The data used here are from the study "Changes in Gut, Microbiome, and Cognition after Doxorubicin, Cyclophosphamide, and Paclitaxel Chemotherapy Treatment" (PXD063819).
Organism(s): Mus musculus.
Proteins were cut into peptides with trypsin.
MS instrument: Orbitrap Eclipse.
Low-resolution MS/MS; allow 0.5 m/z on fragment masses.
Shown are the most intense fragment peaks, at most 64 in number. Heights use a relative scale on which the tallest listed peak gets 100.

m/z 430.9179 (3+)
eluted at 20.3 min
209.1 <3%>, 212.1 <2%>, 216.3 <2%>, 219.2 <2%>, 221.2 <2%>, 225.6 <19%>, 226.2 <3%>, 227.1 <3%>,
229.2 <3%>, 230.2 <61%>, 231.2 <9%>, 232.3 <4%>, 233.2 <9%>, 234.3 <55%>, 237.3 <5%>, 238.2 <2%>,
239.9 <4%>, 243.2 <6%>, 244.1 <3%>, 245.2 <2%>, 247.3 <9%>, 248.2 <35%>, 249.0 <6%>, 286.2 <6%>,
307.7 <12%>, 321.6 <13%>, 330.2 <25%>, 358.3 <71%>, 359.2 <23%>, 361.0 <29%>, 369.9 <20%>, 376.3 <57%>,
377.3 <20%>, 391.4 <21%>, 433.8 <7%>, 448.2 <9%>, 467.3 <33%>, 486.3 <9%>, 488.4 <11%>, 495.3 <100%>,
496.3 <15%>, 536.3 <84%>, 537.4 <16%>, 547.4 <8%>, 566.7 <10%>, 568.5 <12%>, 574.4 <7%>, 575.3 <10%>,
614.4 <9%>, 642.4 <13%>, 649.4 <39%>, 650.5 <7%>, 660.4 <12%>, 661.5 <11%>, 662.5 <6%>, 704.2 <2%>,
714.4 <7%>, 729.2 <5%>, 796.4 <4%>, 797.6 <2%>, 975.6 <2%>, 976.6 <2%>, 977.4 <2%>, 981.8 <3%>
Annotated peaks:
376.3 → y1
649.4 → y3
796.4 → y4
358.3 → b2
495.3 → b3
248.2 → b3(2+)
642.4 → b4
321.6 → b4(2+)
330.2 → a2
467.3 → y5(2+) or a3
359.2 → b2 13C
377.3 → y1 13C
496.3 → b3 13C
650.5 → y3 13C
797.6 → y4 13C
Candidates, best first: {"[TMT6plex]-GAHFC[Carbamidomethyl]LK[TMT6plex]": "75%"}